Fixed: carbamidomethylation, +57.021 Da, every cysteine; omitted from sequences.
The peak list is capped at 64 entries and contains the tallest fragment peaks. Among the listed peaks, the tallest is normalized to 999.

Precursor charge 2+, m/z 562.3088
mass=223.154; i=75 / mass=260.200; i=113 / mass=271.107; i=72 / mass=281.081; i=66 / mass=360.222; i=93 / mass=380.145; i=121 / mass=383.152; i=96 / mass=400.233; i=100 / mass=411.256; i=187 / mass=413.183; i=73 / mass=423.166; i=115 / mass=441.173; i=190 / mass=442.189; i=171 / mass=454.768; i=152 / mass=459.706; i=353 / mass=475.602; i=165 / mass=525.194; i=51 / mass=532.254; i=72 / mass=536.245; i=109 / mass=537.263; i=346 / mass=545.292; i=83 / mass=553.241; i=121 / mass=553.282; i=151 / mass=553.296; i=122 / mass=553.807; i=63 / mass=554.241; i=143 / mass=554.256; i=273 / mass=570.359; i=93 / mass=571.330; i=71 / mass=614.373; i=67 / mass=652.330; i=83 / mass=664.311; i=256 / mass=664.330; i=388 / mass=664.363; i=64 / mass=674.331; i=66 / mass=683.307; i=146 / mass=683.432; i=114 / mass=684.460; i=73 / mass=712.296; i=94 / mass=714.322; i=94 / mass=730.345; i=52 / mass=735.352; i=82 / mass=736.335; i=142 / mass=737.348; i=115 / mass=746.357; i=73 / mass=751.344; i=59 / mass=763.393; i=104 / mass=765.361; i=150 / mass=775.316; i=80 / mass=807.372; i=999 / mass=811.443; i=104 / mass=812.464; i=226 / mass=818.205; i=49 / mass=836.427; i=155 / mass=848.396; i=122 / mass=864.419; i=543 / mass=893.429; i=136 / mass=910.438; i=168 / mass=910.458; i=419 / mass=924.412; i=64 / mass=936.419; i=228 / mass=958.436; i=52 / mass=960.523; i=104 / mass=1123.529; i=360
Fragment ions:
260.200 → y2
423.166 → b4-H2O
441.173 → b4
536.245 → b5-H2O
553.296 → precursor-H2O++
554.256 → b5
570.359 → y5
765.361 → b7
836.427 → a8
864.419 → b8
Candidate peptides: {"DTSHLPNVLK": "low, 45%", "DTSHIPNVLK": "low, 45%"}
Mass alone cannot separate the I and L versions.
Neutral mass: 1122.603 Da

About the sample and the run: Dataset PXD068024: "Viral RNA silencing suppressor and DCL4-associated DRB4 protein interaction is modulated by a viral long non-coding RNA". Sample origin: Nicotiana benthamiana. Recorded for this sample: material: leaf; treatment: TurboID-EYFP-p14 (bait); extract: streptavidin enrichment of biotinylated proteins; dose: 200 µM biotin; time: 40 h post-infiltration plus 6 h biotin; method: timsTOF Pro 2, DDA. The protease used was trypsin.